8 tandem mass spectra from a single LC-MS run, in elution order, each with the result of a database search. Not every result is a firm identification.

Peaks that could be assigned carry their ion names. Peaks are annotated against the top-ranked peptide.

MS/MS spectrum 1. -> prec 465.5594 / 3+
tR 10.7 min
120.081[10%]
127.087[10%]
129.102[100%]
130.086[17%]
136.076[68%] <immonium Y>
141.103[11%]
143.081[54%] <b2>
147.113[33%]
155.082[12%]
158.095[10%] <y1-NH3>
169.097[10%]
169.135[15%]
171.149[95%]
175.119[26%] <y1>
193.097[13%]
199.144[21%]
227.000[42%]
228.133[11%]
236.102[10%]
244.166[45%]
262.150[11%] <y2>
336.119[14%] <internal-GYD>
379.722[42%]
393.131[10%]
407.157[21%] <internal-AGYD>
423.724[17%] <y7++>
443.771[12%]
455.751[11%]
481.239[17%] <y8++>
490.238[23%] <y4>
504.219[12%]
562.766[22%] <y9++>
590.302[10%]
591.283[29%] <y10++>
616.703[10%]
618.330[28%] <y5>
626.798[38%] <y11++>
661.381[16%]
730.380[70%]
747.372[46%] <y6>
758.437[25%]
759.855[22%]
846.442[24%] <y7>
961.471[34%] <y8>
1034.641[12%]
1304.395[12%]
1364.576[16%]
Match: AAAGYDVEKNNSR (confidence 99%)
PTMs: none
Neutral mass: 1393.656 Da
Residues whose order the peaks leave open: none

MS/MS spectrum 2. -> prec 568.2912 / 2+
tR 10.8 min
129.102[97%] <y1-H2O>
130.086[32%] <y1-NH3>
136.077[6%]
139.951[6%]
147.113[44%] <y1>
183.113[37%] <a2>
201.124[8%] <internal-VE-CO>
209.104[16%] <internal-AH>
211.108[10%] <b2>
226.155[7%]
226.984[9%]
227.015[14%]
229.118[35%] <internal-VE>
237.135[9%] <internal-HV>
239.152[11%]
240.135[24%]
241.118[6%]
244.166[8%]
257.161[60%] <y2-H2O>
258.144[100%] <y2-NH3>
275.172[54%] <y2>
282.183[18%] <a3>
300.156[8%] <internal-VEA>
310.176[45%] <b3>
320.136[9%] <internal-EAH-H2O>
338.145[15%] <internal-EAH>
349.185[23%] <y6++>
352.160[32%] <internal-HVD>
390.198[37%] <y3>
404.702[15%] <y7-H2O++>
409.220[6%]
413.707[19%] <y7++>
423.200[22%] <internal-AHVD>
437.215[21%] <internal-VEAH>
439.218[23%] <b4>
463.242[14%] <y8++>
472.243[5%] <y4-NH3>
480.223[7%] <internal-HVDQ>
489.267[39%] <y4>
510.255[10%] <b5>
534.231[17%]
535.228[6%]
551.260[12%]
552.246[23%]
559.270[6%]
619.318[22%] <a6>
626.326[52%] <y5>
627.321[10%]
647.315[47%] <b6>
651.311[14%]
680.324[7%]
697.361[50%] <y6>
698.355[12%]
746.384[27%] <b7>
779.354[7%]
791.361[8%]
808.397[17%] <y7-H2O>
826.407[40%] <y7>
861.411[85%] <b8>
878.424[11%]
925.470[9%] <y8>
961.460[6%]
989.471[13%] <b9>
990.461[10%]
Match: (pyro)-EVVEAHVDQK (confidence 75%)
Neutral mass: 1134.568 Da

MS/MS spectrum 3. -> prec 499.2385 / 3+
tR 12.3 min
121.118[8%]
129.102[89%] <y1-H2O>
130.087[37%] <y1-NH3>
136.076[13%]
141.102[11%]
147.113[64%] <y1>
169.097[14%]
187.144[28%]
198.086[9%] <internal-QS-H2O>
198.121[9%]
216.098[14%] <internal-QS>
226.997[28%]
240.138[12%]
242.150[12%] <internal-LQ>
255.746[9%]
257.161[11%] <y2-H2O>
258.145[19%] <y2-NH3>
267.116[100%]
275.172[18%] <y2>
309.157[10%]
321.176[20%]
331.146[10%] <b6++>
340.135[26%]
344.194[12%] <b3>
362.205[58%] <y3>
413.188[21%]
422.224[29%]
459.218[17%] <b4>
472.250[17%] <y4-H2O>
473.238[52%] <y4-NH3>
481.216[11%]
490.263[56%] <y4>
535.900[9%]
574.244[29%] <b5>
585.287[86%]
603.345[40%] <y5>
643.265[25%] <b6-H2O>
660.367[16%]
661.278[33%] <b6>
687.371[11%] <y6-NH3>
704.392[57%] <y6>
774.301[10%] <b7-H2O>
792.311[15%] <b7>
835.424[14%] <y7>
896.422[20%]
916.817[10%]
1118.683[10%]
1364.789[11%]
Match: (cam)-KGTDDSMTLQSQK (confidence 65%); K(cam)GTDDSMTLQSQK (confidence 10%)
The peaks do not settle the modification site.
Neutral mass: 1494.694 Da

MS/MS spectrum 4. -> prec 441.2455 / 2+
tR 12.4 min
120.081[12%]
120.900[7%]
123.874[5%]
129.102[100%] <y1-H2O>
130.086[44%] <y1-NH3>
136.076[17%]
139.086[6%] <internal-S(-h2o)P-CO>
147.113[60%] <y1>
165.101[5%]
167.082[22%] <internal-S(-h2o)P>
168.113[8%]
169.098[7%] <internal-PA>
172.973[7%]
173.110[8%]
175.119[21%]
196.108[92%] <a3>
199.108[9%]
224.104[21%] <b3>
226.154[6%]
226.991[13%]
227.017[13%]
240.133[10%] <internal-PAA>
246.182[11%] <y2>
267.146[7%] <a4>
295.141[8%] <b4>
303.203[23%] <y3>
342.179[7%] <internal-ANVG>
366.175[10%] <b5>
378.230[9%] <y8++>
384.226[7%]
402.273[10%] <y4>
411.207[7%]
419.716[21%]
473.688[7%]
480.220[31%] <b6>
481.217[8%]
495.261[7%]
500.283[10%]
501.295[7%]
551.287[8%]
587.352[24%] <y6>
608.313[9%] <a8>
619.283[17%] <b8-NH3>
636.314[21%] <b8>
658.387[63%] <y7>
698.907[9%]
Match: GS(-h2o)PAANVGVK (confidence 85%)
PTMs: dehydration on S2
Organism: Bos taurus
Neutral mass: 880.476 Da
Residues whose order the peaks leave open: G1-S2

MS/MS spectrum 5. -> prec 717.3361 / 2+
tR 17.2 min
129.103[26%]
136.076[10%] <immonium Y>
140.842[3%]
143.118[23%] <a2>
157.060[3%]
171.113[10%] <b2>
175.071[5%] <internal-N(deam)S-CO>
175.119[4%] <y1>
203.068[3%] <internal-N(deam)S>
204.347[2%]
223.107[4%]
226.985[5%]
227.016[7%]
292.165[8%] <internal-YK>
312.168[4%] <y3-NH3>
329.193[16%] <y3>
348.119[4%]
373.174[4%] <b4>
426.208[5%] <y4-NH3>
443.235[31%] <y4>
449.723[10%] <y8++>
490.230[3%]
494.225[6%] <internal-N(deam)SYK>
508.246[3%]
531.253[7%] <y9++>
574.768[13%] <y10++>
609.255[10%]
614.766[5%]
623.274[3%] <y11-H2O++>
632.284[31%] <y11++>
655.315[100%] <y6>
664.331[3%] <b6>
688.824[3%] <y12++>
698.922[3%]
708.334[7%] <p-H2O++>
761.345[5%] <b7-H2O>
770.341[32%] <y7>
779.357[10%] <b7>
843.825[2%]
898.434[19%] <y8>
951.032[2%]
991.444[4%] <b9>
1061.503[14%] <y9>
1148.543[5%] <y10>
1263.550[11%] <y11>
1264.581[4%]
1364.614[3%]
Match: GLN(deam)SYKDPDNPGR (confidence 99%)
PTMs: deamidation on N3
Organism: Homo sapiens
Neutral mass: 1432.658 Da
Residues whose order the peaks leave open: P8-D9, P11-G12

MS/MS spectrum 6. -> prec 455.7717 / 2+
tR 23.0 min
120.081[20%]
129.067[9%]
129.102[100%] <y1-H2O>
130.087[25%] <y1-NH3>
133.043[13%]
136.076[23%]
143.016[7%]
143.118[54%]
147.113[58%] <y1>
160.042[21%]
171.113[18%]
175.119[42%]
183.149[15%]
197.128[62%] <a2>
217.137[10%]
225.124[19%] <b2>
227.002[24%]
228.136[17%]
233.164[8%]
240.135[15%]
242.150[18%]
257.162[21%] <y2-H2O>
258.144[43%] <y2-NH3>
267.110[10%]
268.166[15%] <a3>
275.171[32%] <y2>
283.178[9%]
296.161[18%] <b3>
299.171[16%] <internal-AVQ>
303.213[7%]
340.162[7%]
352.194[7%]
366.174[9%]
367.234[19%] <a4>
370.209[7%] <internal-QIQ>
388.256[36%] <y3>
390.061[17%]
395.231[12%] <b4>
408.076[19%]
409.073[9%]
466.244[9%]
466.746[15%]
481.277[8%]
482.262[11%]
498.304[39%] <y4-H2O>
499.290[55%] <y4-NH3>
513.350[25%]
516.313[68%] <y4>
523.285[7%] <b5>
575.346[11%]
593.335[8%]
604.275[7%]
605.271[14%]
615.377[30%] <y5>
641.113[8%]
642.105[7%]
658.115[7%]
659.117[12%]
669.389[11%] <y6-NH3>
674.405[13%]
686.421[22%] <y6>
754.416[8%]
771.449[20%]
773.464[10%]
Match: (pyro)-ELAVQIQK (confidence 75%)
Neutral mass: 909.529 Da

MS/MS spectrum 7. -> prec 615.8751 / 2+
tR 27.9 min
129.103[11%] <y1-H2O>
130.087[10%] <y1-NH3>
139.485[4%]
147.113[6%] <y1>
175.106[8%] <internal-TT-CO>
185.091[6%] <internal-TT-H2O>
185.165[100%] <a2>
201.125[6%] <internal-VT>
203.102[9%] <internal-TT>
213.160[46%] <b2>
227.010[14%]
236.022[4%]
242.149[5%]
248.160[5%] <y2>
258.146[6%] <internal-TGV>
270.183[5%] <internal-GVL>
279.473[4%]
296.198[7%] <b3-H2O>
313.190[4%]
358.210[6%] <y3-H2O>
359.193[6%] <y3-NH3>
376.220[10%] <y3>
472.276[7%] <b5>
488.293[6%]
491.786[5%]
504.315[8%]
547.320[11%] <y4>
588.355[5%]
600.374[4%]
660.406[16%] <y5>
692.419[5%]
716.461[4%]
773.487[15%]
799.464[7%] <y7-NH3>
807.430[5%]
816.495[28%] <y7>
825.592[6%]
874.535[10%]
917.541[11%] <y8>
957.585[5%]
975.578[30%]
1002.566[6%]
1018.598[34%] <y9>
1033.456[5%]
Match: LVTTGVLK(carb)QTK (confidence 90%)
PTMs: carbamylation on K8
Organism: Homo sapiens
Neutral mass: 1229.736 Da
Residues whose order the peaks leave open: L1-V2

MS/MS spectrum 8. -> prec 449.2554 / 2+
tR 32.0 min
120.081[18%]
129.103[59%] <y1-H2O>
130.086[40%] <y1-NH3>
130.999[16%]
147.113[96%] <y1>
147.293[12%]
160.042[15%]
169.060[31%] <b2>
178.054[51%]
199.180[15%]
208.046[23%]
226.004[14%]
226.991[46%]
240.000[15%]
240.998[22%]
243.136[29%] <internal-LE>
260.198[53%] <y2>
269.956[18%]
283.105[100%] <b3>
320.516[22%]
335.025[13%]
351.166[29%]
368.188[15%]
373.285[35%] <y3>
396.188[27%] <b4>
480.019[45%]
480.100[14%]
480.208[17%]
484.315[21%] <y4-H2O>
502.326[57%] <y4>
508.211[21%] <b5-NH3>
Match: (pyro)-EGNLELLK (confidence 75%)
Neutral mass: 896.496 Da

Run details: Sampled organism(s): Homo sapiens. Cleaved with trypsin. Instrument = Orbitrap Exploris 480; fragmentation = HCD.